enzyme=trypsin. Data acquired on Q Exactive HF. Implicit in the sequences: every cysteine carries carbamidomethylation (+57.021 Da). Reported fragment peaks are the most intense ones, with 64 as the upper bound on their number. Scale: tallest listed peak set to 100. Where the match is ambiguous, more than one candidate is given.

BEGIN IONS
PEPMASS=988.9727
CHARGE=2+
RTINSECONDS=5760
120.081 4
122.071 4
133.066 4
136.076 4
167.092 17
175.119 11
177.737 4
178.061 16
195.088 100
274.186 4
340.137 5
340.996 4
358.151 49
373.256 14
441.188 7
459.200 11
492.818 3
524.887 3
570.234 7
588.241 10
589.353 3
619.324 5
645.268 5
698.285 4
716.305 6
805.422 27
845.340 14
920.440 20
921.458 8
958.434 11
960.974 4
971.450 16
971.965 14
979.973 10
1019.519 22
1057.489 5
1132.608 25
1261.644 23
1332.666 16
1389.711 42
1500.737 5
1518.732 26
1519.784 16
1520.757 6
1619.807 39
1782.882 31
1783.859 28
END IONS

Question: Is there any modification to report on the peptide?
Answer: None to report.

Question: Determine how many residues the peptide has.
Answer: A total of 18 residues.

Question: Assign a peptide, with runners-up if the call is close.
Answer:
* GHYTEGAELVDSVMDVVR | 99%

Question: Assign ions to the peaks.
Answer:
136.076 → immonium Y
167.092 → a2
175.119 → y1
195.088 → b2
274.186 → y2
340.137 → b3-H2O
358.151 → b3
373.256 → y3
441.188 → b4-H2O
459.200 → b4
570.234 → b5-H2O
588.241 → b5
619.324 → y5
645.268 → b6
698.285 → b7-H2O
716.305 → b7
805.422 → y7
845.340 → b8
920.440 → y8
958.434 → b9
979.973 → parent-H2O²⁺
1019.519 → y9
1057.489 → b10
1132.608 → y10
1261.644 → y11
1332.666 → y12
1389.711 → y13
1500.737 → y14-H2O
1518.732 → y14
1619.807 → y15
1782.882 → y16